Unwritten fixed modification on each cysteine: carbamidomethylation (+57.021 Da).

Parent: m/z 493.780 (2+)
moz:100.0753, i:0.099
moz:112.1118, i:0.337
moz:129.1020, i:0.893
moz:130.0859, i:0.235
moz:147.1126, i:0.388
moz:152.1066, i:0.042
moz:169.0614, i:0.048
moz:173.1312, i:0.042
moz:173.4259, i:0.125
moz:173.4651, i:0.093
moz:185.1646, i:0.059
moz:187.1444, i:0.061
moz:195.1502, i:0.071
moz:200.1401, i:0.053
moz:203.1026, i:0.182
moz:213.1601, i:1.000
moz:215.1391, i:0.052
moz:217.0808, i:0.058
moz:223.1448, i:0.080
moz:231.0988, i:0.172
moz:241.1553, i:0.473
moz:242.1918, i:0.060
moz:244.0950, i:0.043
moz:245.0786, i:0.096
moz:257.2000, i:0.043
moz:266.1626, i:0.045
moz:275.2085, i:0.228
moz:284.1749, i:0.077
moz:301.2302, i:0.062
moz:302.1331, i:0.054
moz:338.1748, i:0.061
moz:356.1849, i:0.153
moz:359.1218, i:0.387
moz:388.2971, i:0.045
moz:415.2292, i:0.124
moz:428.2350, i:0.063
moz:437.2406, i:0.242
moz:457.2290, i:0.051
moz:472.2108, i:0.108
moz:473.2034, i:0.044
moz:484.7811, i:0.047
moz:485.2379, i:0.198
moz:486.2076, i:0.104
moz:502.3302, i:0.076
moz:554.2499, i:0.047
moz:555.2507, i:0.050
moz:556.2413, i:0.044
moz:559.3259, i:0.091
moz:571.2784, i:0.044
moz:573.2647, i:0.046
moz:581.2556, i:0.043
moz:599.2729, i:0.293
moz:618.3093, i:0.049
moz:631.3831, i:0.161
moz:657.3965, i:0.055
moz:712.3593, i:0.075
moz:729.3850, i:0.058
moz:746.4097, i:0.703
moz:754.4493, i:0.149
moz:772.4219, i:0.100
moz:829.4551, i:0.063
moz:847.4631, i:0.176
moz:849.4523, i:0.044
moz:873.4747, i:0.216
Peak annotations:
- 147.11: y1 +K
- 275.21: y2 +K
- 388.30: y3 +L
- 502.33: y4 +N
- 631.38: y5 +E
- 746.41: y6 +D
- 847.46: y7 +T
- 241.16: b2 +[Delta:H(2)C(2)]-IT
- 356.18: b3 +D
- 485.24: b4 +E
- 599.27: b5 +N
- 712.36: b6 +L
- 129.10: y1-H2O
- 130.09: y1-NH3
- 257.20: y2-H2O
- 729.39: y6-NH3
- 829.46: y7-H2O
- 415.23: y7-H2O++
- 223.14: b2-H2O
- 338.17: b3-H2O
- 581.26: b5-H2O
- 112.11: a1
- 213.16: a2
- 571.28: a5
- 484.78: prec-H2O++
- 244.10: int. EN
- 245.08: int. DE
- 359.12: int. DEN
- 472.21: int. DENL
Candidate: [Delta:H(2)C(2)]-ITDENLKK
Assignment confidence: tentative
Next best: none
Measured neutral mass: 985.545 Da

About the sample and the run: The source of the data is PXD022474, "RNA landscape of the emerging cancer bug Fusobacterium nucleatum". The specimen is from Fusobacterium nucleatum subsp. nucleatum ATCC 23726. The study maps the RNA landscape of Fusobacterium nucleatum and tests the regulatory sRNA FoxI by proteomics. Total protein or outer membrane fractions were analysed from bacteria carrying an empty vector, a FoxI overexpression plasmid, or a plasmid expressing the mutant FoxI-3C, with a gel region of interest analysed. Sample details: strain: ATCC 23726. Enzyme used for proteolysis: trypsin. Instrument: Orbitrap Fusion (fragmentation by HCD).